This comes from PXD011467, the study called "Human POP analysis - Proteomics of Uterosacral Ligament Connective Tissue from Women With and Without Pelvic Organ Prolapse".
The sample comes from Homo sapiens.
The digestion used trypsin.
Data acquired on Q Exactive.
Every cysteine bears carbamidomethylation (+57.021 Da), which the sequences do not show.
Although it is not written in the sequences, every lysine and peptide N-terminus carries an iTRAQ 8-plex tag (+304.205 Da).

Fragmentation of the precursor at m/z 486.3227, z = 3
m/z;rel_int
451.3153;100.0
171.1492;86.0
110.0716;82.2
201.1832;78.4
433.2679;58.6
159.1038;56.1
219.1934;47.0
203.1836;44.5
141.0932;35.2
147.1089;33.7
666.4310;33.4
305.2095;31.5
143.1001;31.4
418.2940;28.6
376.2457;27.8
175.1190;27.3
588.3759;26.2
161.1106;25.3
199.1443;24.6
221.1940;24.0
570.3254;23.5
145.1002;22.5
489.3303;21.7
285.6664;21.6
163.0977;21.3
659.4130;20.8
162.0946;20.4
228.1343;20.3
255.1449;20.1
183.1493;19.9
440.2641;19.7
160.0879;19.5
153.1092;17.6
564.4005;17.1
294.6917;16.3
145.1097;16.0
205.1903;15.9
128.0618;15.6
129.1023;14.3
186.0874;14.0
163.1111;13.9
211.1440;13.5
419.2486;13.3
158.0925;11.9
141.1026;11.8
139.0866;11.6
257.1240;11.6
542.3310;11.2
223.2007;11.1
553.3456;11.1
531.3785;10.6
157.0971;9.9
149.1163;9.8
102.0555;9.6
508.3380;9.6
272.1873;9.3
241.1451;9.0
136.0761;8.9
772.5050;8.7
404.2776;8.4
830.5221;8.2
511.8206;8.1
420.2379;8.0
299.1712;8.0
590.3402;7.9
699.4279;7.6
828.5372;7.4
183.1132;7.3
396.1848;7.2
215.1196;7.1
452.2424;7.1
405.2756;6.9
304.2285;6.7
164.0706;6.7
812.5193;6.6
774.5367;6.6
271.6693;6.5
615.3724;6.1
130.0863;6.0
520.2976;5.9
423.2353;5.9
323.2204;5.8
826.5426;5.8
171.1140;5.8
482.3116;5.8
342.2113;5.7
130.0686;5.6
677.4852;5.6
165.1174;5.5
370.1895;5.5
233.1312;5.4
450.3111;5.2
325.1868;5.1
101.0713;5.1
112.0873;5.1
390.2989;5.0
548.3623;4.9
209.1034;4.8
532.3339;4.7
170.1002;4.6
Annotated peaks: {"y1 +K": 451.32, "y2 +I": 564.40, "y3 +L": 677.49, "y4 +P": 774.54, "b1 +Q": 433.27, "b2 +H": 570.33, "b2^2": 285.67, "b3^2 +L": 342.21, "a1": 405.28, "a2": 542.33, "imm(Q)": 101.07, "imm(H)": 110.07, "cleaved tag": 305.21}
Best hit: QHLPLIK
Probability: 0.90
Other contenders: none
Formula: C54[13C]14H117N17[15N]2O15
Backbone bonds with an ion: 6 of 6
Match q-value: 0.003
Protein: Fibrinogen alpha chain (FGA, P02671)
Location: 219-225
Organism: Homo sapiens
Neutral mass: 1455.946 Da